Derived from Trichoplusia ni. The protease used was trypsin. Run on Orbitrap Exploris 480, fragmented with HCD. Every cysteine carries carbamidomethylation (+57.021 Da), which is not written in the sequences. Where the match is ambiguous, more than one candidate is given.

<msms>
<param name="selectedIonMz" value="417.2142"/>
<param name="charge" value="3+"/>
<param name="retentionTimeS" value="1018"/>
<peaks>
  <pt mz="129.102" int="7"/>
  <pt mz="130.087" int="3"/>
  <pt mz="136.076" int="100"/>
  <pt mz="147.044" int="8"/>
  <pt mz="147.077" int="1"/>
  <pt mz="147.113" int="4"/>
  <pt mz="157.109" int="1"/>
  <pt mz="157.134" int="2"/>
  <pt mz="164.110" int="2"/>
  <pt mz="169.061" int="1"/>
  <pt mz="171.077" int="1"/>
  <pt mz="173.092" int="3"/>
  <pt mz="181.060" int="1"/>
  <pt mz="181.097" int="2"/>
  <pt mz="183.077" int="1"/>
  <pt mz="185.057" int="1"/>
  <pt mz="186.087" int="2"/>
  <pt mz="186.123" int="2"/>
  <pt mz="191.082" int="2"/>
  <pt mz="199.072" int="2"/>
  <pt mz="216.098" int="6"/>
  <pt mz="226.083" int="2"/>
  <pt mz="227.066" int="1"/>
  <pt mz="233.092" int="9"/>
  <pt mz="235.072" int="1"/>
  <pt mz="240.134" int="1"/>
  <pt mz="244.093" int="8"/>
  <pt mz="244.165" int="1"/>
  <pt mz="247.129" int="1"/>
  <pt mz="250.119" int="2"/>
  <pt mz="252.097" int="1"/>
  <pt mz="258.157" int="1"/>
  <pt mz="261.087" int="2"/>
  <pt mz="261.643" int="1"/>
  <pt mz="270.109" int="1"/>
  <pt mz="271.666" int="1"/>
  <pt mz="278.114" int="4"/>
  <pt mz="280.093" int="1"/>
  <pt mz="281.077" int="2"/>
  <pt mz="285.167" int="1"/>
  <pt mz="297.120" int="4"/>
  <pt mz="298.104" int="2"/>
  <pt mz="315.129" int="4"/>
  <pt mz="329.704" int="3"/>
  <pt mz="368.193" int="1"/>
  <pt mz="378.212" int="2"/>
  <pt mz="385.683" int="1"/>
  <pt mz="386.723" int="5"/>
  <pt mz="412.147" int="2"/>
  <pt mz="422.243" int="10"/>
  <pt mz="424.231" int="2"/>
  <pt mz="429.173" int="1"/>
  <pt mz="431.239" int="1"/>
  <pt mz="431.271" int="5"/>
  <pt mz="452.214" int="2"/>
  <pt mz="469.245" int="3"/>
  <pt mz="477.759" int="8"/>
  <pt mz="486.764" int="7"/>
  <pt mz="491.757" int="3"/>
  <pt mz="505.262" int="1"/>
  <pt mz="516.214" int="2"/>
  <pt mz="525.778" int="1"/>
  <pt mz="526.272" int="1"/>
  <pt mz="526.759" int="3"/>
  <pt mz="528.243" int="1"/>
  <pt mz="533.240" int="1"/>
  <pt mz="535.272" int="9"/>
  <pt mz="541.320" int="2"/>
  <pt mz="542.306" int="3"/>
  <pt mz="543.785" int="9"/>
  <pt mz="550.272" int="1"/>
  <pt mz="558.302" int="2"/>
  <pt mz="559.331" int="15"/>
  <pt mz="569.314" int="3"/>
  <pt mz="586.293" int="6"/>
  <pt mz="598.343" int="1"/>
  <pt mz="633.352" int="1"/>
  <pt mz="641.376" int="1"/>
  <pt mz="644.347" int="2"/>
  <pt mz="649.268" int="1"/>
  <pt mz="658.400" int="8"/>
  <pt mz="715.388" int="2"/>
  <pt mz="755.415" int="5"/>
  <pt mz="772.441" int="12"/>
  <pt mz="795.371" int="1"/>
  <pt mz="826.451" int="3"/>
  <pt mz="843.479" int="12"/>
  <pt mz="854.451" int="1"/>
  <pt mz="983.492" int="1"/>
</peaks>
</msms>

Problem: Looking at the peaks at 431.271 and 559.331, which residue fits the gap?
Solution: It works out to 128.060, which fits glutamine (Q) (residue mass 128.059).

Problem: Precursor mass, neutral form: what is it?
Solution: 1248.621 Da [(m/z − 1.00728) × 3].

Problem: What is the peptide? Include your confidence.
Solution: YNEANVQRQK
How sure: 99%

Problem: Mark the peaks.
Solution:
- 147.113: y1+
- 431.271: y3+
- 559.331: y4+
- 658.400: y5+
- 329.704: y5++
- 772.441: y6+
- 386.723: y6++
- 843.479: y7+
- 422.243: y7++
- 486.764: y8++
- 543.785: y9++
- 278.114: b2+
- 129.102: y1-H2O+
- 130.087: y1-NH3+
- 541.320: y4-H2O+
- 542.306: y4-NH3+
- 641.376: y5-NH3+
- 755.415: y6-NH3+
- 378.212: y6-NH3++
- 826.451: y7-NH3+
- 477.759: y8-H2O++
- 535.272: y9-NH3++
- 261.087: b2-NH3+
- 250.119: a2+
- 186.087: internal AN
- 216.098: internal NE-CO
- 226.083: internal NE-H2O
- 244.093: internal NE
- 285.167: internal QR
- 297.120: internal NEA-H2O
- 315.129: internal NEA
- 429.173: internal NEAN
- 136.076: imm Y

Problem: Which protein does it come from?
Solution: Mortality factor 4-like protein 1 (LOC113503616, A0A7E5WM95), residues 78 to 87.

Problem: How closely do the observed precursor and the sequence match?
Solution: A theoretical m/z of 417.2143 puts the error at -0.3 ppm.

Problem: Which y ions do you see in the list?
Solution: y1, y3, y4, y5, y6, y7, y8 and y9.

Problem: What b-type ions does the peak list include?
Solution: b2.